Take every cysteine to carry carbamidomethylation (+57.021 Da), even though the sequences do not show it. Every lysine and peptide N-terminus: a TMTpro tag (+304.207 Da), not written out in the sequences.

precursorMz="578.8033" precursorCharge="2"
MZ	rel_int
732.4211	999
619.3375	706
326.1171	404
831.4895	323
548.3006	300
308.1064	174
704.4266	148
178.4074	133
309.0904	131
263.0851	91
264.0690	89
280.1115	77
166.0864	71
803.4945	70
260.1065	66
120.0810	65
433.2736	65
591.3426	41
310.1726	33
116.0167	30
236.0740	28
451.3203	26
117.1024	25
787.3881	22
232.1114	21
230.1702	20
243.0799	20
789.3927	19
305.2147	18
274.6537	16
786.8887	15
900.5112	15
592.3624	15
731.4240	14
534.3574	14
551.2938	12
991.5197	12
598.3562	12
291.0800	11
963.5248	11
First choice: QDALVCF (0.99)
Theoretical neutral mass: 1155.5919 Da
Error: +0.1 ppm
Share of listed intensity explained: 80%
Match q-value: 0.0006
Protein: Proteasome inhibitor PI31 subunit (PSMF1, Q92530)
Location: 19-25
Protein's organism: Homo sapiens
Residues the ladder does not order: none
Peak identities: 166.0864: y1, 326.1171: y2, 433.2736: b1, 548.3006: b2, 619.3375: b3, 732.4211: b4, 831.4895: b5, 991.5197: b6, 308.1064: y2-H2O, 591.3426: a3, 704.4266: a4, 803.4945: a5, 963.5248: a6, 232.1114: internal VC-CO, 260.1065: internal VC, 120.0810: immonium F, 305.2147: cleaved tag

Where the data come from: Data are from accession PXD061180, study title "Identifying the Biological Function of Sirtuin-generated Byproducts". Sampled organism(s): Homo sapiens. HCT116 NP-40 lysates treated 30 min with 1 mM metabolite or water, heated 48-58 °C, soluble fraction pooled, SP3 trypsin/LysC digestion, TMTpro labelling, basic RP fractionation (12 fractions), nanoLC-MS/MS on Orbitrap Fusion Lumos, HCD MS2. Conditions of this sample: strain: HCT116; material: cell lysate; extract: soluble fraction after 48-58 °C heat gradient; multiplexed treatments: water control, O-acetyl-ADP-ribose, ADP-ribose, nicotinamide, NAD, AMP (1 mM each). The proteins underwent trypsin digestion. The mass spectrometer used was Orbitrap Fusion Lumos, with HCD as the fragmentation method.